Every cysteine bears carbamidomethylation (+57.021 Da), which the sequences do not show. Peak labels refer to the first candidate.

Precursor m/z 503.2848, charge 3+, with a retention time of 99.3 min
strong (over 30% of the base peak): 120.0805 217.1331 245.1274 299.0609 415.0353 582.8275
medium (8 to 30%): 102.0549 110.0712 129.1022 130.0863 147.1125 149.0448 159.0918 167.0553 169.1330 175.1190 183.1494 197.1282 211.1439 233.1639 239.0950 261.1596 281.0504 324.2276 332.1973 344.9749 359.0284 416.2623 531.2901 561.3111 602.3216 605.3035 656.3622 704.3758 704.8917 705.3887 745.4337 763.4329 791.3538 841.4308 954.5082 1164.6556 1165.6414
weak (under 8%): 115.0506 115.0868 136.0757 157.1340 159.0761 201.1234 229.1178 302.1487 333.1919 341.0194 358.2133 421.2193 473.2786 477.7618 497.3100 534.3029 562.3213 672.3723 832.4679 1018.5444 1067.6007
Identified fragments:
mz,ion
147.11,y1+ +K
333.19,y2+ +W
605.30,y5+ +NTG
704.38,y6+ +V
841.43,y7+ +H
421.22,y7++
954.51,y8+ +L
477.76,y8++
1067.60,y9+ +L
534.30,y9++
1164.66,y10+ +P
582.83,y10++
656.36,y11++ +F
704.89,y12++ +P
197.13,b2+ +VP
129.10,y1-H2O+
130.09,y1-NH3+
672.37,b12-H2O++
169.13,a2+
324.23,internal PLL
358.21,internal FPL
110.07,imm. H
120.08,imm. F
159.09,imm. W
705.39,y12++ iso1
Peptide: VPFPLLHVNTGWK
Confidence in the match: firm, 99%
Backbone bonds with an ion: 10 of 12; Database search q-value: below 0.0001; Residues the ladder does not order: N9-G11
Likely co-fragmented peptide: GKFDLDDLADQLR (3+), giving y1+ 175.12, y3+ 416.26, y4+ 531.29, y5+ 602.32, b7+ 791.35

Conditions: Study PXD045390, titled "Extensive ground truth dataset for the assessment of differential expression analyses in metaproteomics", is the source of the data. The protein sample was treated with trypsin for digestion. Data were collected with HCD fragmentation on Orbitrap Exploris 480.